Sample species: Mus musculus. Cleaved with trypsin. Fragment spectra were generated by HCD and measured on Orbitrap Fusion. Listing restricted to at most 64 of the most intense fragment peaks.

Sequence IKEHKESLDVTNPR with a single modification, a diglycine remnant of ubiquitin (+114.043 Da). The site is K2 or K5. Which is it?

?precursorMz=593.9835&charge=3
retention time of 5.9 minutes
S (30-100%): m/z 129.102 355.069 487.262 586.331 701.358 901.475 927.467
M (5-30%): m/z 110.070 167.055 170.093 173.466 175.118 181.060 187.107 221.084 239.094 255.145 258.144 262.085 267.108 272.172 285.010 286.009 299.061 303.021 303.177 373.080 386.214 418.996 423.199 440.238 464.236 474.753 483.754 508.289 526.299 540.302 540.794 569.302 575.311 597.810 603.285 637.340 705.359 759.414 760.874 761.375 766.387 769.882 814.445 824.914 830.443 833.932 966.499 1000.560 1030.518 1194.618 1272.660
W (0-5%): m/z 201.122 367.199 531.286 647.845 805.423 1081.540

Evidence: y11 2+ at 705.359, y12 2+ at 769.882 and y10 at 1272.660. Fits K5. Does not fit K2. site: K5 | peptide: IKEHK[GG]ESLDVTNPR.

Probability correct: 0.99
Fragment matches: [(701.36, "y6"), (487.26, "y4"), (586.33, "y5"), (901.48, "y8"), (814.45, "y7"), (833.93, "y13 2+"), (1030.52, "y9"), (597.81, "b9 2+"), (272.17, "y2"), (705.36, "y11 2+"), (386.21, "y3"), (255.15, "y2-NH3"), (483.75, "b7 2+"), (761.38, "y12-NH3 2+"), (966.50, "b7"), (760.87, "y12-H2O 2+"), (540.30, "b8 2+"), (474.75, "b7-H2O 2+"), (267.11, "internal-EH"), (175.12, "y1"), (769.88, "y12 2+"), (569.30, "y5-NH3"), (1272.66, "y10"), (258.14, "internal-KE"), (508.29, "b4"), (440.24, "b6 2+"), (637.34, "internal-KEHK[GG]"), (110.07, "H immonium"), (1194.62, "b9"), (201.12, "internal-SL"), (531.29, "b8-H2O 2+"), (367.20, "b5-NH3 2+")]